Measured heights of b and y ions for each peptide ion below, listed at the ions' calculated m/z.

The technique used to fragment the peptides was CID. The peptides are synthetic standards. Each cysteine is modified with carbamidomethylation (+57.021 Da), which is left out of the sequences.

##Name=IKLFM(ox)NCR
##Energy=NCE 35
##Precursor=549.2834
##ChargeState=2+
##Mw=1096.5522
Mass	Height	ion
242.186	18	b(2)
251.673	2	b(4)²⁺
335.150	2	y(2)
355.270	11	b(3)
428.694	3	y(6)²⁺
449.193	7	y(3)
492.741	44	y(7)²⁺
502.339	3	b(4)
596.228	11	y(4)
649.374	1	b(5)
743.296	45	y(5)
856.380	100	y(6)
923.448	2	b(7)

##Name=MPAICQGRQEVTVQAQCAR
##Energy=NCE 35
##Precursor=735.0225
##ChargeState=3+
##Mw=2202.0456
Mass	Height	ion
246.156	6	y(2)
300.138	6	b(3)
303.145	6	y(5)²⁺
367.174	10	y(6)²⁺
406.187	13	y(3)
413.222	10	b(4)
416.708	6	y(7)²⁺
457.720	6	b(8)²⁺
467.232	10	y(8)²⁺
521.750	26	b(9)²⁺
534.245	39	y(4)
573.252	16	b(5)
581.288	13	y(10)²⁺
586.271	39	b(10)²⁺
605.282	71	y(5)
635.805	64	b(11)²⁺
645.317	23	y(11)²⁺
686.329	52	b(12)²⁺
701.311	45	b(6)
723.368	35	y(12)²⁺
751.878	16	y(13)²⁺
758.332	6	b(7)
799.893	29	b(14)²⁺
815.908	29	y(14)²⁺
832.409	35	y(7)
835.411	26	b(15)²⁺
895.923	94	y(15)²⁺
899.440	32	b(16)²⁺
914.434	10	b(8)
933.457	52	y(8)
952.465	45	y(16)²⁺
979.456	100	b(17)²⁺
987.983	39	y(17)²⁺
1014.974	19	b(18)²⁺
1032.526	16	y(9)
1036.510	61	y(18)²⁺
1042.492	10	b(9)
1270.603	6	b(11)

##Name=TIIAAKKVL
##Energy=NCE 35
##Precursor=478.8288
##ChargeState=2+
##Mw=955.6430
Mass	Height	ion
215.139	38	b(2)
231.170	5	y(2)
315.221	5	y(6)²⁺
328.223	12	b(3)
359.265	9	y(3)
363.747	2	b(7)²⁺
371.763	100	y(7)²⁺
399.260	21	b(4)
413.281	20	b(8)²⁺
428.305	7	y(8)²⁺
470.297	36	b(5)
487.360	7	y(4)
558.397	23	y(5)
598.392	2	b(6)
629.434	43	y(6)
726.487	11	b(7)
742.519	64	y(7)
825.556	5	b(8)

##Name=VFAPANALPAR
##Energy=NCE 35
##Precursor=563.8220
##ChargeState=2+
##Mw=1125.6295
Mass	Height	ion
175.119	1	y(1)
247.144	33	b(2)
318.181	27	b(3)
343.209	37	y(3)
405.235	75	y(8)²⁺
415.234	2	b(4)
440.754	76	y(9)²⁺
456.293	22	y(4)
486.271	6	b(5)
514.288	7	y(10)²⁺
527.330	10	y(5)
600.314	3	b(6)
641.373	9	y(6)
671.351	6	b(7)
712.410	5	y(7)
784.435	21	b(8)
809.463	100	y(8)
880.500	38	y(9)
881.488	17	b(9)
1027.568	1	y(10)

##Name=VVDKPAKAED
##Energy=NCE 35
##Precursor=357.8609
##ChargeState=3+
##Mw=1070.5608
Mass	Height	ion
199.144	7	b(2)
314.171	2	b(3)
315.658	3	y(6)²⁺
379.706	4	y(7)²⁺
405.248	1	b(8)²⁺
437.219	100	y(8)²⁺
469.769	2	b(9)²⁺
486.753	63	y(9)²⁺
630.309	7	y(6)

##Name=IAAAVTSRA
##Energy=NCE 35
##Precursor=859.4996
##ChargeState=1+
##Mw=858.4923
Mass	Height	ion
256.166	2	b(3)
327.203	10	b(4)
333.188	3	y(3)
426.271	13	b(5)
434.236	2	y(4)
527.319	5	b(6)
533.304	5	y(5)
604.341	4	y(6)
614.351	4	b(7)
675.378	6	y(7)
746.416	3	y(8)
770.452	100	b(8)

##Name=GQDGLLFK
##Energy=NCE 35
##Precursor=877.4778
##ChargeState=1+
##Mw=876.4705
Mass	Height	ion
294.181	13	y(2)
301.114	4	b(3)
407.265	34	y(3)
471.220	9	b(5)
520.349	7	y(4)
577.371	100	y(5)
584.304	18	b(6)
692.398	29	y(6)
731.372	19	b(7)
820.456	3	y(7)

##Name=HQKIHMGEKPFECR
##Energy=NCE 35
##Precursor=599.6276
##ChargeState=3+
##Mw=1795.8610
Mass	Height	ion
175.119	2	y(1)
266.125	14	b(2)
322.685	2	b(5)²⁺
335.150	30	y(2)
354.660	14	y(5)²⁺
388.205	9	b(6)²⁺
394.220	3	b(3)
416.716	3	b(7)²⁺
418.708	4	y(6)²⁺
464.192	6	y(3)
481.237	25	b(8)²⁺
483.229	4	y(7)²⁺
507.304	16	b(4)
511.740	10	y(8)²⁺
545.285	76	b(9)²⁺
577.260	23	y(9)²⁺
593.811	17	b(10)²⁺
611.261	6	y(4)
644.363	11	b(5)
645.790	15	y(10)²⁺
667.345	5	b(11)²⁺
702.332	27	y(11)²⁺
708.313	100	y(5)
731.867	41	b(12)²⁺
766.379	97	y(12)²⁺
775.403	7	b(6)
811.882	6	b(13)²⁺
830.408	52	y(13)²⁺
832.425	3	b(7)
836.408	13	y(6)
961.467	8	b(8)
965.451	4	y(7)
1022.472	10	y(8)
1089.562	3	b(9)
1153.513	4	y(9)
1290.572	1	y(10)

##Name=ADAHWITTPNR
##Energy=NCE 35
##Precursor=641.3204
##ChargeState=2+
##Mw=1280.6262
Mass	Height	ion
386.215	14	y(3)
395.167	25	b(4)
444.240	1	y(7)²⁺
487.262	20	y(4)
512.770	30	y(8)²⁺
548.288	100	y(9)²⁺
554.265	3	b(10)²⁺
581.247	38	b(5)
588.310	57	y(5)
605.802	3	y(10)²⁺
694.331	32	b(6)
701.394	76	y(6)
795.378	12	b(7)
887.473	88	y(7)
896.426	8	b(8)
1024.532	2	y(8)
1107.522	1	b(10)

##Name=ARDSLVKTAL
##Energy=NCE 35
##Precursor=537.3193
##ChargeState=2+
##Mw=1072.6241
Mass	Height	ion
203.139	2	y(2)
228.146	4	b(2)
272.148	2	b(5)²⁺
304.187	6	y(3)
343.172	8	b(3)
385.730	11	b(7)²⁺
423.750	2	y(8)²⁺
430.204	4	b(4)
432.282	20	y(4)
436.253	69	b(8)²⁺
471.772	68	b(9)²⁺
501.801	4	y(9)²⁺
531.350	2	y(5)
543.289	12	b(5)
642.357	100	b(6)
644.434	4	y(6)
731.466	6	y(7)
770.452	100	b(7)
846.493	4	y(8)
871.500	3	b(8)

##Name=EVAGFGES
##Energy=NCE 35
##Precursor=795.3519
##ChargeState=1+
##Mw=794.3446
Mass	Height	ion
292.114	3	y(3)
357.177	2	b(4)
439.182	12	y(4)
496.204	24	y(5)
504.245	31	b(5)
561.267	14	b(6)
567.241	69	y(6)
690.309	100	b(7)

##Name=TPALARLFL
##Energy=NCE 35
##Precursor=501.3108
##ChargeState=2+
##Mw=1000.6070
Mass	Height	ion
199.108	16	b(2)
270.145	22	b(3)
279.170	15	y(2)
305.687	2	b(6)²⁺
362.229	10	b(7)²⁺
366.742	2	y(6)²⁺
383.229	19	b(4)
392.254	3	y(3)
402.261	9	y(7)²⁺
435.763	35	b(8)²⁺
450.787	100	y(8)²⁺
454.266	5	b(5)
548.355	16	y(4)
610.367	7	b(6)
619.393	79	y(5)
723.451	27	b(7)
732.477	34	y(6)
803.514	47	y(7)
870.520	12	b(8)
900.567	3	y(8)